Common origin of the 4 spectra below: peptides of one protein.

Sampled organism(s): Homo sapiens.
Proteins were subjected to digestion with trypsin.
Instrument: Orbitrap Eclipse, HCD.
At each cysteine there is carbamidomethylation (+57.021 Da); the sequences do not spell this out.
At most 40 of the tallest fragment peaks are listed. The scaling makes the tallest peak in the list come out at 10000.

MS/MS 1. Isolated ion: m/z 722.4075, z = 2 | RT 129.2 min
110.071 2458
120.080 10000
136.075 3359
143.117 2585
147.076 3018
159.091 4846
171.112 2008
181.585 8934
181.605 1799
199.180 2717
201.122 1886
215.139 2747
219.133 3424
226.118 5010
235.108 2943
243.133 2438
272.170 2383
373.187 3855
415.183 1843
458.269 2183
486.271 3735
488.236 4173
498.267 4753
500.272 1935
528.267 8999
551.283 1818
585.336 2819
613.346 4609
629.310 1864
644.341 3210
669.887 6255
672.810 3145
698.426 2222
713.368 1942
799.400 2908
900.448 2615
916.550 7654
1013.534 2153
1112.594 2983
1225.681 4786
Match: IEEGVPQFLVLIS
Reliability: firm
Explained peaks:
- 120.080: imm. F
- 201.122: y2-18
- 215.139: a2
- 219.133: y2
- 243.133: b2
- 373.187: int(PQF)
- 415.183: int(EEGV)
- 486.271: int(PQFL)
- 500.272: a5
- 528.267: b5
- 585.336: int(PQFLV)
- 698.426: int(PQFLVL)
- 900.448: b8
- 916.550: y8
- 1013.534: b9
- 1112.594: b10
- 1225.681: b11

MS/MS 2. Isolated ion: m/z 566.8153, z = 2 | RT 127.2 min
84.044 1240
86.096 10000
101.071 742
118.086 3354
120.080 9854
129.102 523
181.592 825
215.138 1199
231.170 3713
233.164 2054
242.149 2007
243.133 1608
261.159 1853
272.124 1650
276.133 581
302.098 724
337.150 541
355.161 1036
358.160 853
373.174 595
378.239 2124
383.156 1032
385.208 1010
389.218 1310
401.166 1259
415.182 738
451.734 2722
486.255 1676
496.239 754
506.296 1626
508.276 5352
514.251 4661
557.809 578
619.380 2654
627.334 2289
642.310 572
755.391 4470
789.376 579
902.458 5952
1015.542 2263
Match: IEDGVLQFLV
Reliability: firm
Explained peaks:
- 84.044: imm. E-18
- 86.096: imm. L/I
- 101.071: imm. Q
- 118.086: y1
- 120.080: imm. F
- 215.138: a2
- 231.170: y2
- 233.164: int(FL-28)
- 242.149: int(LQ)
- 243.133: b2
- 261.159: int(FL)
- 272.124: int(DGV)
- 276.133: int(QF)
- 302.098: int(EDG)
- 358.160: b3
- 378.239: y3
- 385.208: int(DGVL)
- 389.218: int(LQF)
- 401.166: int(EDGV)
- 415.182: b4
- 486.255: a5
- 496.239: b5-18
- 506.296: y4
- 514.251: b5
- 557.809: prec-18^2+
- 619.380: y5
- 627.334: b6
- 755.391: b7
- 902.458: b8
- 1015.542: b9

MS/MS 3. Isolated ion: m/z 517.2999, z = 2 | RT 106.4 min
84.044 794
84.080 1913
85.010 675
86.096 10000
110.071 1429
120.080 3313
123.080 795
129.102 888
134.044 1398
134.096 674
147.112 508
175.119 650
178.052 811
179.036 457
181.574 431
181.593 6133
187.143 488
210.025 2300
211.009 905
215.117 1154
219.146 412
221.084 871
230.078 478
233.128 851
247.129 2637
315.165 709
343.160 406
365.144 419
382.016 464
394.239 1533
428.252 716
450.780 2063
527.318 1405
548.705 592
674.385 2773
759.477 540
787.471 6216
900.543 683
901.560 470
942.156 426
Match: KADIVFLLD
Reliability: firm
Explained peaks:
- 84.080: imm. K-17
- 86.096: imm. L/I
- 120.080: imm. F
- 134.044: y1
- 247.129: y2
- 315.165: b3
- 394.239: b7^2+
- 428.252: b4
- 450.780: b8^2+
- 527.318: b5
- 674.385: b6
- 759.477: a7
- 787.471: b7

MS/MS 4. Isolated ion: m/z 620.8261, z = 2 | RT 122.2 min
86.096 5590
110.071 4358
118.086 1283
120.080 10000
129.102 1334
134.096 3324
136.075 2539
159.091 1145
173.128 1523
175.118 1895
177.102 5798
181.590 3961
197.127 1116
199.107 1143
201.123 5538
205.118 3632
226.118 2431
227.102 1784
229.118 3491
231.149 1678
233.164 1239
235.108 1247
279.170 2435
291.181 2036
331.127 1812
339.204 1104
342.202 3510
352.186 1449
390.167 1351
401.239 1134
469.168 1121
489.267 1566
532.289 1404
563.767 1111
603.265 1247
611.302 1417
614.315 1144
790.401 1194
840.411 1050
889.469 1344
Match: ISLSPEYVFSV
Reliability: firm
Explained peaks:
- 86.096: imm. L/I
- 118.086: y1
- 120.080: imm. F
- 136.075: imm. Y
- 173.128: a2
- 199.107: int(PE-28)
- 201.123: b2
- 205.118: y2
- 227.102: int(PE)
- 235.108: int(FS)
- 352.186: y3
- 390.167: int(PEY)
- 401.239: b4
- 614.315: y5
- 790.401: b7
- 840.411: y7
- 889.469: b8

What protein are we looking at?
Collagen alpha-3(VI) chain (COL6A3, P12111).